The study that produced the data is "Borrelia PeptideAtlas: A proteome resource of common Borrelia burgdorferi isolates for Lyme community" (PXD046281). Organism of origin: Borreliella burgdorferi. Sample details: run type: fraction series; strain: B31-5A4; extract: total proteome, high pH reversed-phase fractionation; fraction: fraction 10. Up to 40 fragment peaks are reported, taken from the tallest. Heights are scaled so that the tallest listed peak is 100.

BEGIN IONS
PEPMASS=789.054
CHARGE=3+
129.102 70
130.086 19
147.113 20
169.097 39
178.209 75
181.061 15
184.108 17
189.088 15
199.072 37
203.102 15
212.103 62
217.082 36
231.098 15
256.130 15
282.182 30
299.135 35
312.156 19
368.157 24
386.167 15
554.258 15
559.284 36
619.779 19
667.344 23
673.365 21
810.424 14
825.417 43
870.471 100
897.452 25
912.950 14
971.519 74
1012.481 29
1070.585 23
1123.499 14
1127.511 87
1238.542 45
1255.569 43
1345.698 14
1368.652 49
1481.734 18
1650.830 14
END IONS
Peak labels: no assignments
Top hit: no reliable match
Observed mass: 2364.140 Da